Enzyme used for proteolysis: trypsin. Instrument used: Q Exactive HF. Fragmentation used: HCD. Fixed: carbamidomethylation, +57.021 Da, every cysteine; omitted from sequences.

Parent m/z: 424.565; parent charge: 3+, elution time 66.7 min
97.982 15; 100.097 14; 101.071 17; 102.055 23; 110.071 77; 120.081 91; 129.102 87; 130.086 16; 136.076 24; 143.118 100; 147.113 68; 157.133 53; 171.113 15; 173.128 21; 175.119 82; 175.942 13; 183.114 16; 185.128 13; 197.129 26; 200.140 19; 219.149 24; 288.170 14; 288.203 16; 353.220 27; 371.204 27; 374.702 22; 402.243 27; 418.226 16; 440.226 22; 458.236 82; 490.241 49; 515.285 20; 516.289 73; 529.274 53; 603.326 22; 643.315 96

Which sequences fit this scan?
1. RVDSANLNNIR: 0.99

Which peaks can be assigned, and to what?
mz,ion
643.315,b6
120.081,b2-NH3 2+
458.236,b4
175.119,y1
516.289,y4
529.274,b5
371.204,b3
402.243,y3
440.226,b4-H2O
288.203,y2

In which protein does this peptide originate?
Acetyl-CoA hydrolase (CELE_ZK1320.9, Q09657), residues 77 to 87.

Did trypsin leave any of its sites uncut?
1 (after R1).

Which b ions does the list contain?
b3, b4, b5 and b6.

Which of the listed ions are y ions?
y1, y2, y3 and y4.